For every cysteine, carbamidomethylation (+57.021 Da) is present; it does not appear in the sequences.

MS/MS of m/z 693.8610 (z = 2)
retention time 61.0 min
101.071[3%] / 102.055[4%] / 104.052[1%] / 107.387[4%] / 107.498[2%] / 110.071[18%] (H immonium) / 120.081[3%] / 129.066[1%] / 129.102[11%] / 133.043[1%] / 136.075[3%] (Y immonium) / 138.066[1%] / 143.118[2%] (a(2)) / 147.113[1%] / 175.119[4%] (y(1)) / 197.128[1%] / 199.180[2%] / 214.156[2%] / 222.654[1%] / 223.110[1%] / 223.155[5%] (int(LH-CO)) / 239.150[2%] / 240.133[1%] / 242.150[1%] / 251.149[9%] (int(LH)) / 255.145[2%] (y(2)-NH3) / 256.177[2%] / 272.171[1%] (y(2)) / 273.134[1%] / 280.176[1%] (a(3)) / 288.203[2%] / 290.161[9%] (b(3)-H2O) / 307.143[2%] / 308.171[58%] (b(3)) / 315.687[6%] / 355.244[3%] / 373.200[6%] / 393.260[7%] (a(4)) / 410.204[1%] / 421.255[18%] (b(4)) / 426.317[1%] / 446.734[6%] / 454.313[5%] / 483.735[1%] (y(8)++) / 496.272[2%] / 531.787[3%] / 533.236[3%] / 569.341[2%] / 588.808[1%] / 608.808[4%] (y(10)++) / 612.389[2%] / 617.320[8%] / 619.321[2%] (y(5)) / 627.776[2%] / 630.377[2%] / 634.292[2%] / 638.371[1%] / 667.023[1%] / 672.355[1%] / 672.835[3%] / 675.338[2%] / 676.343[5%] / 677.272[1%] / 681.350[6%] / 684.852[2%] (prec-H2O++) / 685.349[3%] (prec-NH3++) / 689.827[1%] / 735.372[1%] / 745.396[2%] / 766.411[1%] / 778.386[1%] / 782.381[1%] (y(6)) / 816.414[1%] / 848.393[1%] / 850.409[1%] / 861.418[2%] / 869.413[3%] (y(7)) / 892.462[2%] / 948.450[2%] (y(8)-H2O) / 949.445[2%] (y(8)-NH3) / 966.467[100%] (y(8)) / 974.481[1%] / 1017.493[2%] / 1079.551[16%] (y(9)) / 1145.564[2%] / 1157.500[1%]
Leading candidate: GLHLPSYSPYPR, 99%
Formula: C65H95N17O17; Precursor mass error: -1.3 ppm; Share of listed intensity explained: 65%; Bond coverage: 8 of 11; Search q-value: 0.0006; Order not shown by the fragments: G1-L2, S8-Y10

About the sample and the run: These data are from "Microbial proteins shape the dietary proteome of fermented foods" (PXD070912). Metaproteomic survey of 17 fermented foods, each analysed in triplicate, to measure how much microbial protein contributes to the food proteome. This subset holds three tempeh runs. Conditions of this sample: material: tempeh; extract: SDS lysate, S-Trap tryptic peptides. Peptides were produced with trypsin as the protease. The mass spectrometer used was Orbitrap Exploris 480, with HCD as the fragmentation method.